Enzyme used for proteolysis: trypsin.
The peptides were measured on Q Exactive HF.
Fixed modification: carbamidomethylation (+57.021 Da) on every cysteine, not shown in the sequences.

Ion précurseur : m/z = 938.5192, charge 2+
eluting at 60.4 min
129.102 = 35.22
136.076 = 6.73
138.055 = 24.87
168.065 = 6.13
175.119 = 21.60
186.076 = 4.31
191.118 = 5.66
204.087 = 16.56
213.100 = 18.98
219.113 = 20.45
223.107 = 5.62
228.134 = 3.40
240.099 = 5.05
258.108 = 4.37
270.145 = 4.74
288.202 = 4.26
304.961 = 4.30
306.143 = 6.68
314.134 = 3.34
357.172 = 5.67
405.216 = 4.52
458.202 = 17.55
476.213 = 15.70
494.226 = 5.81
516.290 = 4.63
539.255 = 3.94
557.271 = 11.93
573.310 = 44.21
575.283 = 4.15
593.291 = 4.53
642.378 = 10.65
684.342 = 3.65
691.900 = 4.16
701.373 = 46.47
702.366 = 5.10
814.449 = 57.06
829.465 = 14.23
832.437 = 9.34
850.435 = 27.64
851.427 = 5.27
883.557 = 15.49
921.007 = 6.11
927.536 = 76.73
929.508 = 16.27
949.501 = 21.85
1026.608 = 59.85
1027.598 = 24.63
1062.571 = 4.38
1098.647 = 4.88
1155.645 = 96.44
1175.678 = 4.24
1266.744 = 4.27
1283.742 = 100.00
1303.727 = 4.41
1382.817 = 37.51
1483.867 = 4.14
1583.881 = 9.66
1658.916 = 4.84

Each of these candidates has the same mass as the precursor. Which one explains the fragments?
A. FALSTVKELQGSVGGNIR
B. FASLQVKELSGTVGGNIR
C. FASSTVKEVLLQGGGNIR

C
Matches (b and y ions) = 5 for A, 6 for B and 24 for C.

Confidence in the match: 0.99
Fragment annotation: {"y12": 1283.742, "y11": 1155.645, "y9": 927.536, "y10": 1026.608, "y8": 814.449, "y7": 701.373, "y6": 573.310, "y13": 1382.817, "b8": 850.435, "b9": 949.501, "y1": 175.119, "b2": 219.113, "precursor-H2O++": 929.508, "b5-H2O": 476.213, "y16++": 829.465, "y12++": 642.378, "b3": 306.143, "b5": 494.226, "a2": 191.118, "y5": 516.290, "b6": 593.291, "b12": 1303.727, "b10": 1062.571, "y2": 288.202, "b11": 1175.678, "y13++": 691.900, "b6-H2O": 575.283, "y14": 1483.867, "y7-NH3": 684.342, "internal-NI": 228.134}